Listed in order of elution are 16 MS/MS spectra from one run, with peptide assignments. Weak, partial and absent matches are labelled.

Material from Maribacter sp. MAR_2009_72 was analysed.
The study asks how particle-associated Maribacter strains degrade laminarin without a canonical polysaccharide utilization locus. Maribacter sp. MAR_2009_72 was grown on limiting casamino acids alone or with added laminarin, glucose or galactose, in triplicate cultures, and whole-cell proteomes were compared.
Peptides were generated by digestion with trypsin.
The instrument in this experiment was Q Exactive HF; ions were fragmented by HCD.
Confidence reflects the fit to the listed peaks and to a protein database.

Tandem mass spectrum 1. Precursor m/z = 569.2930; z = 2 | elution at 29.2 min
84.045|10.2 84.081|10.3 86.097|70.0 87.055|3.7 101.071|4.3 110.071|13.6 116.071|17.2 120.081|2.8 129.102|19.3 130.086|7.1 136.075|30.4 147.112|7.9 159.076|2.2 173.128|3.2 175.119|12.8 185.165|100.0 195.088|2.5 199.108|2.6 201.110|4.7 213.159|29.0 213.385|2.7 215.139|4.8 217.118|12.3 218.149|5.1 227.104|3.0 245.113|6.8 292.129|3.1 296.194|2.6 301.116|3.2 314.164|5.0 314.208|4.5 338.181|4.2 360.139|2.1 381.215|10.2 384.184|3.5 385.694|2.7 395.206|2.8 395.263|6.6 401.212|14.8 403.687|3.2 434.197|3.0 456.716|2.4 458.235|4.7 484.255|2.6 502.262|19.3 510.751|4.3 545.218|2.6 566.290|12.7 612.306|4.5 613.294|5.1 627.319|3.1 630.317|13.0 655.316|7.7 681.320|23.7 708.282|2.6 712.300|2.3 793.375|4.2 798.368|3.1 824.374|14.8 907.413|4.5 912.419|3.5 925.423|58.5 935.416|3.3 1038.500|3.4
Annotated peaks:
y1: 147.112
y2: 218.149
y3: 381.215
y5: 566.290
y6: 681.320
y7: 824.374
y8: 925.423
y9: 1038.500
b2: 213.159
b3: 314.208
y1-H2O: 129.102
y1-NH3: 130.086
y7-H2O²⁺: 403.687
y8-H2O: 907.413
y9-H2O²⁺: 510.751
b3-H2O: 296.194
a2: 185.165
internal IT: 215.139
internal TE(me)-CO: 217.118
internal TE(me)-H2O: 227.104
internal TE(me): 245.113
internal QY: 292.129
internal DGQ: 301.116
internal TE(me)D: 360.139
imm. Q-NH3: 84.045
imm. K-NH3: 84.081
imm. L/I: 86.097
imm. Q: 101.071
imm. Y: 136.075
Peptide call: VITE(me)DGQYAK, fairly confident

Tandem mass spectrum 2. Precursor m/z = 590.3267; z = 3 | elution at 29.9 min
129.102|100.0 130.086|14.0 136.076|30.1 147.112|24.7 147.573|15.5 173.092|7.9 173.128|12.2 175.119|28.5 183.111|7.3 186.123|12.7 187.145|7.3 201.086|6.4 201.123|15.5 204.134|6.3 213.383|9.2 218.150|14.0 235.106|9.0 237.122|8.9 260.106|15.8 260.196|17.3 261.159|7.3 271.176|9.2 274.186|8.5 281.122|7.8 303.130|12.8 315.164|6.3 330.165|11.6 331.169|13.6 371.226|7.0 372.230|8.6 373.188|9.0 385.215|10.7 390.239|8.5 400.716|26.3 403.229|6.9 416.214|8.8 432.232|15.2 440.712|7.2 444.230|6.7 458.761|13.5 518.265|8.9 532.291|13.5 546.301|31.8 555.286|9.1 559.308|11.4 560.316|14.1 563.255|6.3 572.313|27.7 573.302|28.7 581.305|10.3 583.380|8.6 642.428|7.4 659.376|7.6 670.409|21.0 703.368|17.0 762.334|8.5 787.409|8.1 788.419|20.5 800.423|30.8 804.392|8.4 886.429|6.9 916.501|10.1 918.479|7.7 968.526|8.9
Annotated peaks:
y1: 147.112
y7: 703.368
y8: 800.423
y8²⁺: 400.716
b5: 583.380
b6: 670.409
b9: 968.526
y1-H2O: 129.102
y1-NH3: 130.086
b11-H2O²⁺: 581.305
internal ASGV: 315.164
Peptide call: KVEILSPSNPNASGVQK selected as M+1, fairly confident

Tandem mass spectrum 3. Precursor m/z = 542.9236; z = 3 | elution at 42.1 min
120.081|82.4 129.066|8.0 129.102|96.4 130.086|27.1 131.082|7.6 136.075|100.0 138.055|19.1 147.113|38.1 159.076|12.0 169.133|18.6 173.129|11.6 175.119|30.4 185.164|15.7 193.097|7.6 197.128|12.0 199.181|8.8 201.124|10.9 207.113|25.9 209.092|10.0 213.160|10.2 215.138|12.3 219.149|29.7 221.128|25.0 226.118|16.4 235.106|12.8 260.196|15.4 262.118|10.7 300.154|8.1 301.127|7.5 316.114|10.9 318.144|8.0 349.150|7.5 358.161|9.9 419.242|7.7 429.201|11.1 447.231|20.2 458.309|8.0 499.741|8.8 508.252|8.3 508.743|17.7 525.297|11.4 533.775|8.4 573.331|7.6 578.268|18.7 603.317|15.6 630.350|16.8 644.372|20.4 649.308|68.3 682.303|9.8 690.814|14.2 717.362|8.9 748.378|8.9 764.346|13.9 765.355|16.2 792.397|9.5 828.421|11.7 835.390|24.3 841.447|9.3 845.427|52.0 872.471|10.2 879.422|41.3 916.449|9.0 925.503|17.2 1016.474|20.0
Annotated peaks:
y1: 175.119
y3: 419.242
y6: 792.397
y7: 879.422
y8: 1016.474
y8²⁺: 508.743
y11²⁺: 690.814
y12²⁺: 764.346
y8-H2O²⁺: 499.741
y11-NH3²⁺: 682.303
a2: 219.149
internal FNS: 349.150
imm. F: 120.081
imm. Y: 136.075
Peptide call: VFNSYHSE(me)TELMR, tentative or VFNSYHSETE(me)LMR, tentative

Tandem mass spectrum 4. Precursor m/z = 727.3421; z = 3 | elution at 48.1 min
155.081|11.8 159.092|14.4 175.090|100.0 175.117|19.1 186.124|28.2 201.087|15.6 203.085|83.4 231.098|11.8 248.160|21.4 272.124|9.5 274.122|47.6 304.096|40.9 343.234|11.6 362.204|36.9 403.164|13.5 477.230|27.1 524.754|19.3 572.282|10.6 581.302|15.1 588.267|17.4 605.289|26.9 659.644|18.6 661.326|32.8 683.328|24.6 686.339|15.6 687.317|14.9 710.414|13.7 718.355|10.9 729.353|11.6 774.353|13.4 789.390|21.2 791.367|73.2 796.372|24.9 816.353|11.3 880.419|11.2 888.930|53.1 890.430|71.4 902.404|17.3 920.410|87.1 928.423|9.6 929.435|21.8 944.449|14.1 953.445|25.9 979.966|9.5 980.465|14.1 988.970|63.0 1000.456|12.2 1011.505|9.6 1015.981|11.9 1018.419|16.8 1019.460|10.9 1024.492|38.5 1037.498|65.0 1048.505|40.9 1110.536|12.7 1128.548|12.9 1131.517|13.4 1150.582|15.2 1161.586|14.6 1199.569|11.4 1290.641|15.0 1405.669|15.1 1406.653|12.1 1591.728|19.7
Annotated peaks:
y2: 248.160
y3: 362.204
y4: 477.230
y5: 605.289
y6: 791.367
y7: 920.410
y8: 1048.505
y8²⁺: 524.754
y9: 1161.586
y9²⁺: 581.302
y10: 1290.641
y11: 1405.669
y12: 1591.728
y12²⁺: 796.372
y14²⁺: 888.930
y15²⁺: 953.445
y16²⁺: 988.970
y16³⁺: 659.644
y17²⁺: 1024.492
y17³⁺: 683.328
b2: 203.085
b3: 274.122
b4: 403.164
b7: 774.353
b9: 1018.419
b10: 1131.517
y5-NH3: 588.267
y7-H2O: 902.404
y14-NH3²⁺: 880.419
y15-H2O²⁺: 944.449
y16-H2O²⁺: 979.966
y16-NH3²⁺: 980.465
y17-NH3²⁺: 1015.981
a2: 175.090
internal GK: 186.124
internal AE: 201.087
internal AAE: 272.124
internal KEWQ: 572.282
imm. W: 159.092
Peptide call: MAAEGKWDELKEWQDNTK selected as M+1, confident

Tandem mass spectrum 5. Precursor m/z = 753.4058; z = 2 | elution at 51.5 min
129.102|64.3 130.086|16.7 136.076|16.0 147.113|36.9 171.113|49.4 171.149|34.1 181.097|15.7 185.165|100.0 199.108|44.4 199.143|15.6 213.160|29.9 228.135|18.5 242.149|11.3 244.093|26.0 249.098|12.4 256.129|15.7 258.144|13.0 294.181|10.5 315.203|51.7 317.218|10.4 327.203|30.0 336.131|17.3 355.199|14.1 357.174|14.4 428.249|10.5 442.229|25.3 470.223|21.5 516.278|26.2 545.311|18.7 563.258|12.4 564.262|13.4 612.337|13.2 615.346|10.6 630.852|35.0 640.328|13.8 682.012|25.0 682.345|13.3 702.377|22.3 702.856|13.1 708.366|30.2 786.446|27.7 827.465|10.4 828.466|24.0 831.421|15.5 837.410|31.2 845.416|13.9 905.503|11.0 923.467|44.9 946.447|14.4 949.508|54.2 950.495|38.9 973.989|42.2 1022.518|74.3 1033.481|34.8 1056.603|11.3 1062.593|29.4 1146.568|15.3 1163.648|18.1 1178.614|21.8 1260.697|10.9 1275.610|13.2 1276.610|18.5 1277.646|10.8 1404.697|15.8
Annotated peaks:
y1: 147.113
y5: 545.311
y6: 708.366
y7: 837.410
y8: 950.495
y10: 1178.614
b2: 199.143
b3: 327.203
b4: 442.229
y1-H2O: 129.102
y1-NH3: 130.086
y2-NH3: 258.144
a2: 171.149
internal QDI: 357.174
imm. Y: 136.076
Peptide call: VVQDILEYGNVQK selected as M+1, confident

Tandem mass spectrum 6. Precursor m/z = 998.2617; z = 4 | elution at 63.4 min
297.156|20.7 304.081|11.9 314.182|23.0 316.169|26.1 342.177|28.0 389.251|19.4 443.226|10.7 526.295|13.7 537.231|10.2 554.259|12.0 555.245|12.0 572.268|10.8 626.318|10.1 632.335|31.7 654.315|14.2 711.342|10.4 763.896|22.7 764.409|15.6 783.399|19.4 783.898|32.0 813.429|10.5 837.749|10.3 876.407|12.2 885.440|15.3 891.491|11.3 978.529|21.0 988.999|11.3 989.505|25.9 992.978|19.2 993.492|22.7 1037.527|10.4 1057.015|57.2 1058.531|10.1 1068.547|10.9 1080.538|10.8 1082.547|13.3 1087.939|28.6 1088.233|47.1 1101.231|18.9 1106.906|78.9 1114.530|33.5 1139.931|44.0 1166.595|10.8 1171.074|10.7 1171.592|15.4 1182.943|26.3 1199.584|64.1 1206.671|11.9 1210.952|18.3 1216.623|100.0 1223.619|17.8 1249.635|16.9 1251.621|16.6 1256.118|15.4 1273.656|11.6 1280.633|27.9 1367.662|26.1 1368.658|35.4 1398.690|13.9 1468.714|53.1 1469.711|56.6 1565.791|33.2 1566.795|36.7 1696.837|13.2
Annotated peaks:
y5: 632.335
y7: 876.407
y10: 1251.621
y10²⁺: 626.318
y11: 1398.690
y12²⁺: 763.896
y15²⁺: 885.440
y17²⁺: 992.978
y19²⁺: 1057.015
y20²⁺: 1114.530
y21²⁺: 1171.074
y22²⁺: 1199.584
y23²⁺: 1256.118
y23³⁺: 837.749
y31³⁺: 1106.906
y32³⁺: 1139.931
y33³⁺: 1182.943
y34³⁺: 1216.623
y35³⁺: 1249.635
b4: 342.177
b5: 443.226
b6: 572.268
b11: 1068.547
b6-H2O: 554.259
b6-NH3: 555.245
b7-NH3: 654.315
b26-NH3²⁺: 1223.619
a4: 314.182
Peptide call: GNAVTEVGPSRPISILGLDGASQAGDKFYVLEDEREAK selected as M+1, confident

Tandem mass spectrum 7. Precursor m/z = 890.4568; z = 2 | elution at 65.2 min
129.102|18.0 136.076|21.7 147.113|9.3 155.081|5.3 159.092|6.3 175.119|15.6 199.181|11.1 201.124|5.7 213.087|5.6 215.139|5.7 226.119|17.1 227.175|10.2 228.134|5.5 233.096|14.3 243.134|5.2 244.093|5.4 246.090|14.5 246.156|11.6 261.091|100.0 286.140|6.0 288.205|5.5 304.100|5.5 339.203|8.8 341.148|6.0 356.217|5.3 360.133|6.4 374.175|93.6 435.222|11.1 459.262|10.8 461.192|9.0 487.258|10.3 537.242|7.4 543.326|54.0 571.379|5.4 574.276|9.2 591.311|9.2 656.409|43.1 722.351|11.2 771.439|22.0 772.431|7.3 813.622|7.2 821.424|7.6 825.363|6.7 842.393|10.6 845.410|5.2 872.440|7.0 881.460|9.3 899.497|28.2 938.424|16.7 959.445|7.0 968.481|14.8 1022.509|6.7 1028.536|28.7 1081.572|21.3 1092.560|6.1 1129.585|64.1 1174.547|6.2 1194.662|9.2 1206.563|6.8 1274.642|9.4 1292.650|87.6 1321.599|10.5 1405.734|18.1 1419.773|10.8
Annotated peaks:
y1: 147.113
y5: 435.222
y7: 591.311
y8: 722.351
y9: 821.424
y10: 968.481
y11: 1081.572
y12: 1194.662
y14: 1419.773
b2: 246.090
b3: 360.133
y1-H2O: 129.102
y7-NH3: 574.276
Peptide call: MNNPQILFVMGVSGSGK selected as M+1, fairly confident
Further peaks fit a co-eluting peptide: MELIYTEQDLPSIAR [z=2] - y1 175.119, y2 246.156, b2 261.091, b3 374.175, b4 487.258, y5 543.326, y6 656.409, y7 771.439, y8 899.497, y9 1028.536, y10 1129.585, y11 1292.650, y12 1405.734

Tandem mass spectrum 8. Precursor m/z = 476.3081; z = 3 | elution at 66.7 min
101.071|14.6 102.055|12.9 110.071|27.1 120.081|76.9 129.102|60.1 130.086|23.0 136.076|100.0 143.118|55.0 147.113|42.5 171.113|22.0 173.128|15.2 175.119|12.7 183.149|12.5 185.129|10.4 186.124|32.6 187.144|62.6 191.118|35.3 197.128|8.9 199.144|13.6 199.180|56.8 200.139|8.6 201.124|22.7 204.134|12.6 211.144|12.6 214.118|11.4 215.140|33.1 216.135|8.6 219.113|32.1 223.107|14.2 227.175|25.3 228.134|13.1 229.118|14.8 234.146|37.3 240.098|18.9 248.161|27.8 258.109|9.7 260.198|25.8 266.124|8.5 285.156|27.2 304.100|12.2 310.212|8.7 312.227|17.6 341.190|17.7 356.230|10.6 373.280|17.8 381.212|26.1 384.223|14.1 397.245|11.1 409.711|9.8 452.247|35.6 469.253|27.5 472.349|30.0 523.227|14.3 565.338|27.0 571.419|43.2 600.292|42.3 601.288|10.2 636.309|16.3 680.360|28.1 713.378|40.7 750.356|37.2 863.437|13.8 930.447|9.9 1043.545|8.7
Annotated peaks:
y1: 147.113
y2: 260.198
y3: 373.280
y3²⁺: 187.144
y4: 472.349
y5: 571.419
b2: 227.175
y1-H2O: 129.102
y1-NH3: 130.086
b3-H2O: 310.212
b4-H2O: 397.245
a2: 199.180
internal VVL: 312.227
Peptide call: IITSLNNVVVLLK selected as M+1, confident

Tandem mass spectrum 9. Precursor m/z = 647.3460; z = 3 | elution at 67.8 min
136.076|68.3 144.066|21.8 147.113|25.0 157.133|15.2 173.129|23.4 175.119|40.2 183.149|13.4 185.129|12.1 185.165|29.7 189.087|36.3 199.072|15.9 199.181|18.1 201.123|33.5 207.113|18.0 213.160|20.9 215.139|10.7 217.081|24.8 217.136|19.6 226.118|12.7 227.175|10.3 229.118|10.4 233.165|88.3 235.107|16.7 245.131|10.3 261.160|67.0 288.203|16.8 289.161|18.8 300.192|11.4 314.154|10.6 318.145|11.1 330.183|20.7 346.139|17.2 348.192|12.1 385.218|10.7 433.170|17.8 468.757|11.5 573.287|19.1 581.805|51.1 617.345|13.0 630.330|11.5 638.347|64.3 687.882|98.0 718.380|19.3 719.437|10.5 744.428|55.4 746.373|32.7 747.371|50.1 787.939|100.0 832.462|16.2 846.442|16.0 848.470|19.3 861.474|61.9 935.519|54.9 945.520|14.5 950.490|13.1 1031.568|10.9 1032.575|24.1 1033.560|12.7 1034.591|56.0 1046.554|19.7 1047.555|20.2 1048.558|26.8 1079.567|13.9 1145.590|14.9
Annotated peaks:
y1: 175.119
y5: 617.345
y7²⁺: 468.757
y9²⁺: 581.805
y10²⁺: 638.347
y11²⁺: 687.882
y12²⁺: 744.428
y13²⁺: 787.939
y14²⁺: 861.474
b2: 217.081
y9-NH3²⁺: 573.287
b2-H2O: 199.072
b3-H2O: 346.139
b4-H2O: 433.170
a2: 189.087
internal SL-CO: 173.129
internal LV-CO: 185.165
internal SL: 201.123
internal FS-CO: 207.113
internal LV: 213.160
internal IT: 215.139
internal MI-CO: 217.136
internal FS: 235.107
internal MI: 245.131
internal SLV: 300.192
internal FSL-H2O: 330.183
internal FSL: 348.192
imm. Y: 136.076
Peptide call: DTFSLVLPERYPMITR selected as M+2, tentative or DTFSLVLPERYPMLTR selected as M+2, tentative

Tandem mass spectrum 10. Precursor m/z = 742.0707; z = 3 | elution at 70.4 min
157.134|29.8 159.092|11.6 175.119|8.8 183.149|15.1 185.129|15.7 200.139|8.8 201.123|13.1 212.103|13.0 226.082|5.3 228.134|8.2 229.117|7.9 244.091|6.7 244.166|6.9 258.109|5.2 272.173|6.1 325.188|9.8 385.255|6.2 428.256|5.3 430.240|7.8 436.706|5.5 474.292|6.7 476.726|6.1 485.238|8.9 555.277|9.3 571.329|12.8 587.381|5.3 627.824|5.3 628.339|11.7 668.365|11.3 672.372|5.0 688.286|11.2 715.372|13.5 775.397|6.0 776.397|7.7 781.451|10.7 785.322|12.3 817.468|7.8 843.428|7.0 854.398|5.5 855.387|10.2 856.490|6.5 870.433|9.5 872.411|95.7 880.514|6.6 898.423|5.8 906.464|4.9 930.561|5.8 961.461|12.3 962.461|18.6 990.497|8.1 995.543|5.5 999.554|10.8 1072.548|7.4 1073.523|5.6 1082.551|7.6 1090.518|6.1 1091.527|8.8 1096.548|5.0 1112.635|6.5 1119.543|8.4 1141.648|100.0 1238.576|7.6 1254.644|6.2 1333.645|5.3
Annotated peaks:
y4: 474.292
y5: 587.381
y7: 817.468
y8: 930.561
y10: 1141.648
y10²⁺: 571.329
b2: 185.129
b9: 872.411
b9²⁺: 436.706
b10²⁺: 485.238
b11: 1082.551
b4-H2O: 325.188
b9-H2O: 854.398
b9-NH3: 855.387
b10-NH3²⁺: 476.726
a2: 157.134
internal NL-CO: 200.139
internal NP: 212.103
internal NL: 228.134
internal PNLTE: 555.277
internal PNLTEI: 668.365
Peptide call: AIGTDKDGNPIPNLTEILVDK selected as M+1, fairly confident

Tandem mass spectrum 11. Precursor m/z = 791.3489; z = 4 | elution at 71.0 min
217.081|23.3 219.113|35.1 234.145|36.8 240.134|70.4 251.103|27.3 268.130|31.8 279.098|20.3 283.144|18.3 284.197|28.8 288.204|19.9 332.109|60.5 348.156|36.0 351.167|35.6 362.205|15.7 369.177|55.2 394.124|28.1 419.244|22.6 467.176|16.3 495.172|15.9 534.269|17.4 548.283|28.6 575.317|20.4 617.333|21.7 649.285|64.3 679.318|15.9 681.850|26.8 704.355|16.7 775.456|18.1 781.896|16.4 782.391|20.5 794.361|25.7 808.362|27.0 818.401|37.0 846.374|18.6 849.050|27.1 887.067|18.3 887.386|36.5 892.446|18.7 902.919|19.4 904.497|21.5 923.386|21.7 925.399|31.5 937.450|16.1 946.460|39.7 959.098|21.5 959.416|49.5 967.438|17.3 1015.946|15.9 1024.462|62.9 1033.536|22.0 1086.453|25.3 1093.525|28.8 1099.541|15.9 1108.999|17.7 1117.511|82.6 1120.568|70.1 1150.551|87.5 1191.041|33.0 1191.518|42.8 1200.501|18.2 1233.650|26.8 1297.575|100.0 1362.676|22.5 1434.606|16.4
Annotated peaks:
y2: 234.145
y3: 362.205
y4: 548.283
y5: 679.318
y6: 808.362
y7: 923.386
y8: 1086.453
y9: 1200.501
y10: 1297.575
y10²⁺: 649.285
y11: 1434.606
y13²⁺: 846.374
y14²⁺: 902.919
y15²⁺: 967.438
y16²⁺: 1024.462
y17²⁺: 1117.511
y18²⁺: 1191.041
y18³⁺: 794.361
y20³⁺: 887.067
y21³⁺: 925.399
y22³⁺: 959.098
y16-NH3²⁺: 1015.946
y17-NH3²⁺: 1108.999
b3-H2O: 268.130
b4-H2O: 369.177
internal TD: 217.081
internal DY-CO: 251.103
internal DY: 279.098
internal TDD: 332.109
internal DDY: 394.124
internal TDDY: 495.172
Peptide call: EGVTDDYFWNELKEHPNYDEMWQSK selected as M+2, confident

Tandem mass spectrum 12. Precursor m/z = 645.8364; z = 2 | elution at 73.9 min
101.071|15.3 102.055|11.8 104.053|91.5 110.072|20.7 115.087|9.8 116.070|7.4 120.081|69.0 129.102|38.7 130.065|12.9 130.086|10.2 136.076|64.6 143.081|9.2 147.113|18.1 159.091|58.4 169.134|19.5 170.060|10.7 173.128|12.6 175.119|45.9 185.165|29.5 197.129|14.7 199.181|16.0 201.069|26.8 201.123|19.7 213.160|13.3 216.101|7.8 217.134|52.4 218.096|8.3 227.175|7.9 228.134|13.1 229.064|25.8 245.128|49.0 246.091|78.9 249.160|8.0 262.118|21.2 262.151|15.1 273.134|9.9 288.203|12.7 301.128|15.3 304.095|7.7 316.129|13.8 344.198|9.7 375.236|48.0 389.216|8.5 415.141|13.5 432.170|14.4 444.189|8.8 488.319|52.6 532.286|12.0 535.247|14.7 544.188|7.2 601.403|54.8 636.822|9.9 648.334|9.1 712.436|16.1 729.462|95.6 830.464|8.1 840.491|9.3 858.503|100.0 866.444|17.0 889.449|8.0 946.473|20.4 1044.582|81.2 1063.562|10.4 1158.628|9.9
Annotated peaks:
y1: 175.119
y2: 288.203
y3: 375.236
y4: 488.319
y5: 601.403
y6: 729.462
y7: 858.503
y8: 1044.582
y9: 1158.628
b2: 246.091
b3: 432.170
y6-NH3: 712.436
y7-H2O: 840.491
b2-NH3: 229.064
b3-NH3: 415.141
b4-NH3: 544.188
a2: 218.096
precursor-NH3²⁺: 636.822
internal LS-CO: 173.128
internal LL-CO: 199.181
internal LS: 201.123
internal LL: 227.175
internal NW-CO: 273.134
internal NW: 301.128
internal WE: 316.129
internal WEQ: 444.189
imm. Q: 101.071
imm. E: 102.055
imm. M: 104.053
imm. W: 159.091
Peptide call: MNWEQLLSLR selected as M+1, confident

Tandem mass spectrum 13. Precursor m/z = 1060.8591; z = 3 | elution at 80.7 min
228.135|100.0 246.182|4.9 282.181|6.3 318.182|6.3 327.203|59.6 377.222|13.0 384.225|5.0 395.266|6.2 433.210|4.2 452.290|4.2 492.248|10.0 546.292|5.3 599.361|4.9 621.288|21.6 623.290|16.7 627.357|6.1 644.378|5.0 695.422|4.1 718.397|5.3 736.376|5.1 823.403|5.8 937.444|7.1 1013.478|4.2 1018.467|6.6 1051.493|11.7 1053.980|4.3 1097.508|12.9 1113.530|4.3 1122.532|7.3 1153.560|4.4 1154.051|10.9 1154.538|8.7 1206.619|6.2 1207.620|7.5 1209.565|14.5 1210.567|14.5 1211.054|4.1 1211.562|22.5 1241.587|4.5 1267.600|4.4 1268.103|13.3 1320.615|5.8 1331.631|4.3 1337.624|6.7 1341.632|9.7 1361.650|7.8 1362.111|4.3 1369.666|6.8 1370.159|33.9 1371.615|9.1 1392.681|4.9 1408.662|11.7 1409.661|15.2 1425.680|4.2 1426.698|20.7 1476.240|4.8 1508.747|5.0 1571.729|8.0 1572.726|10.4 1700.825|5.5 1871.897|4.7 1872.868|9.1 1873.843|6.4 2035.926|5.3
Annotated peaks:
y2: 246.182
y3: 377.222
y4: 492.248
y5: 623.290
y6: 736.376
y7: 823.403
y8: 937.444
y9: 1051.493
y10: 1122.532
y11: 1209.565
y13: 1409.661
y14: 1572.726
y15: 1700.825
y17: 1872.868
y18: 2035.926
y18²⁺: 1018.467
y19²⁺: 1053.980
y20²⁺: 1097.508
y21²⁺: 1154.051
y22²⁺: 1211.562
y23²⁺: 1268.103
y24²⁺: 1341.632
y25²⁺: 1370.159
y26²⁺: 1426.698
y27²⁺: 1476.240
b2: 228.135
b3: 327.203
b6: 644.378
y12-H2O: 1320.615
b6-NH3: 627.357
b26-H2O²⁺: 1392.681
internal LGF: 318.182
internal NVLG: 384.225
internal GFLD: 433.210
y11 13C: 1210.567
Peptide call: LNVLGFLDLSAYGDKYAQ(deam)SANNSIMDMVK selected as M+2, fairly confident

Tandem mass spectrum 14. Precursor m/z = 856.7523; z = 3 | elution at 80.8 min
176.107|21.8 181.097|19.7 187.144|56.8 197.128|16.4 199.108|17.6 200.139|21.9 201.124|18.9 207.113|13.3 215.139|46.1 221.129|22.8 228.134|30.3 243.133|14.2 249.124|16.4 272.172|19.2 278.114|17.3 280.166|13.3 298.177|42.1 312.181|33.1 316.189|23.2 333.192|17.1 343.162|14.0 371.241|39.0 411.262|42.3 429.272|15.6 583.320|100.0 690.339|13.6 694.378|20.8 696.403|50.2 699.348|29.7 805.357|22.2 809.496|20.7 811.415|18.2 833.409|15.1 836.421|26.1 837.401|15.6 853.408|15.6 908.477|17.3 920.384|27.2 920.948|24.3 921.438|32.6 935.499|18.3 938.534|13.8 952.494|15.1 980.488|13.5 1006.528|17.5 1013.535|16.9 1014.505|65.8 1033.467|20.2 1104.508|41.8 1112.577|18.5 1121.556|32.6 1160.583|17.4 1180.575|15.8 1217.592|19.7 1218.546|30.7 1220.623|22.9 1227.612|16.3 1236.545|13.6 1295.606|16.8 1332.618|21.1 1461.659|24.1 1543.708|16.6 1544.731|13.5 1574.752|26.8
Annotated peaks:
y2: 272.172
y3: 371.241
y5: 583.320
y6: 696.403
y7: 809.496
y8: 938.534
y11: 1227.612
b2: 228.134
b3: 343.162
b6: 690.339
b7: 853.408
a2: 200.139
Peptide call: NLDYLAYIENMDSSEILPDVPR selected as M+1, fairly confident

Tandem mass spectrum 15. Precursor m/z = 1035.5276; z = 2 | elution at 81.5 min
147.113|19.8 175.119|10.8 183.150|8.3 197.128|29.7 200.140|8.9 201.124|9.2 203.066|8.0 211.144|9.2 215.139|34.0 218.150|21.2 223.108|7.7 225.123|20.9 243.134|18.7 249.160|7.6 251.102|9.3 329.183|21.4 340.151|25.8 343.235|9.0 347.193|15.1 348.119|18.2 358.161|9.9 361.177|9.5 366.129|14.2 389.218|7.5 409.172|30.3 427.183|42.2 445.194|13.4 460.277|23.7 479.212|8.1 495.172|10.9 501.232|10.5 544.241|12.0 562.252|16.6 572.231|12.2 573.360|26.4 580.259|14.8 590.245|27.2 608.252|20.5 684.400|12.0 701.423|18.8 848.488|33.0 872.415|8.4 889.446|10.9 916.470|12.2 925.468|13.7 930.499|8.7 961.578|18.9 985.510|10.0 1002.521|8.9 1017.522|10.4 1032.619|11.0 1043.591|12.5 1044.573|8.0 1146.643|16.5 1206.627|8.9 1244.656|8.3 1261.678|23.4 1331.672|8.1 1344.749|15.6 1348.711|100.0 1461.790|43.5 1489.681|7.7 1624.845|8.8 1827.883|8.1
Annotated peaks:
y1: 147.113
y2: 218.150
y3: 347.193
y4: 460.277
y5: 573.360
y6: 701.423
y7: 848.488
y8: 961.578
y10: 1146.643
y11: 1261.678
y12: 1348.711
y13: 1461.790
y14: 1624.845
b2: 243.134
b3: 358.161
b4: 445.194
b5: 608.252
y2-H2O: 200.140
y2-NH3: 201.124
y3-H2O: 329.183
y11-NH3: 1244.656
b2-H2O: 225.123
b3-H2O: 340.151
b4-H2O: 427.183
b5-H2O: 590.245
a2: 215.139
a5: 580.259
internal DS: 203.066
internal SY-CO: 223.108
internal SY: 251.102
internal DSY-H2O: 348.119
internal DSY: 366.129
internal LFQ: 389.218
internal IDSY: 479.212
Peptide call: EIDSYISDNALFQLLEAK selected as M+1, confident

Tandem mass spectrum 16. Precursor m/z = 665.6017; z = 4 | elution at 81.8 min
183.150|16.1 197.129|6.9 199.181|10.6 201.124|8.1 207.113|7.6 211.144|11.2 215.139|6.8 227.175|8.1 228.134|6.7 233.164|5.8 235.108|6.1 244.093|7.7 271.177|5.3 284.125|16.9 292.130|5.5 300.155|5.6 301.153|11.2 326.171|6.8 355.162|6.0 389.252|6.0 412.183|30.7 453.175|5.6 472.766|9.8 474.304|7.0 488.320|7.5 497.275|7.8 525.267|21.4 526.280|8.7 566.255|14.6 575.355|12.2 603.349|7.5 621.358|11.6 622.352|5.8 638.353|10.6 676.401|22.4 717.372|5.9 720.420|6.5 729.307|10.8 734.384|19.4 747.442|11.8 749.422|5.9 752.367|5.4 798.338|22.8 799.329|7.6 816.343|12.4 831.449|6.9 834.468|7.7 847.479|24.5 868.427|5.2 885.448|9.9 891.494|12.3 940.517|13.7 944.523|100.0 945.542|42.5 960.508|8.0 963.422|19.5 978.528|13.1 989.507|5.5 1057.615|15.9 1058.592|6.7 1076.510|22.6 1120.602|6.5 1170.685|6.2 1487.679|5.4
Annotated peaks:
y4: 474.304
y5: 603.349
y6: 734.384
y7: 847.479
y8: 944.523
y8²⁺: 472.766
y9: 1057.615
y10: 1170.685
b4: 453.175
b5: 566.255
b6: 729.307
b7: 816.343
b8: 963.422
b9: 1076.510
b13: 1487.679
y6-NH3: 717.372
b7-H2O: 798.338
internal PAD: 284.125
internal PADQ: 412.183
internal PADQI: 525.267
internal PADQII: 638.353
Peptide call: HADELYSFLPADQIIPLMETVVR selected as M+2, confident